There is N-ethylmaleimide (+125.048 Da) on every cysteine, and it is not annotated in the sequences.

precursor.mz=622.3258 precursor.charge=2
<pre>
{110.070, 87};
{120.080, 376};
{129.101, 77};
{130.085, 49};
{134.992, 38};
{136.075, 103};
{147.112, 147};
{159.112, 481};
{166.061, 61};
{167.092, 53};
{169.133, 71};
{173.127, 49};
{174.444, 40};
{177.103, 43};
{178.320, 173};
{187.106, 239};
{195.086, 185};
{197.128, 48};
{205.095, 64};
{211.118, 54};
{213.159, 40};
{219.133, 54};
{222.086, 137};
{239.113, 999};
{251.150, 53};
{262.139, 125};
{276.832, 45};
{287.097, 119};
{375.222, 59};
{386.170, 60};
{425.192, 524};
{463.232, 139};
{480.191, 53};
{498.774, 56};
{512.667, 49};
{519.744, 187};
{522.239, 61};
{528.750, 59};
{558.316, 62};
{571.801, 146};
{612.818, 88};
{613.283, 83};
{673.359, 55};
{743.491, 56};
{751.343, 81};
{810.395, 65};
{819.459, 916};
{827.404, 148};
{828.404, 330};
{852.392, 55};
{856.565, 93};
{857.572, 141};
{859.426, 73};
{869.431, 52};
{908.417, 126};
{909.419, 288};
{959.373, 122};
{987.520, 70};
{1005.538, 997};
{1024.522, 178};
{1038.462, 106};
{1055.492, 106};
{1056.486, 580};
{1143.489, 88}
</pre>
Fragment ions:
ion	m/z
y1	147.112
y2	262.139
y3	375.222
y7	819.459
y8	1005.538
y9 2+	571.801
b2	239.113
b3	425.192
b4	522.239
b7	869.431
y1-H2O	129.101
y1-NH3	130.085
y5-NH3	558.316
y8-H2O	987.520
a2	211.118
internal VI	213.159
imm H	110.070
imm F	120.080
Call: THWPFTVIDK, 99%
Modifications: none
Chemical formula: C60H86N14O15
Mass error: -2.1 ppm
Neutral mass: 1242.637 Da
Cleavage: one end was not made by the enzyme

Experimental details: The study covers Yarrowia lipolytica and Rhodotorula toruloides. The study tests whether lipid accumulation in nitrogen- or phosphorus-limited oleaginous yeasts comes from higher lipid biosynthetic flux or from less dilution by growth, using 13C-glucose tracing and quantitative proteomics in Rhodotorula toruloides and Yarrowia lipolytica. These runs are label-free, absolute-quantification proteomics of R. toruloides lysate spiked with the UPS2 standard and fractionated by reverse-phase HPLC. Experimental condition: strain: IFO0880; material: cells; method: label-free data-dependent acquisition, Orbitrap Fusion Lumos. The protein sample was treated with trypsin for digestion. Acquired with HCD fragmentation.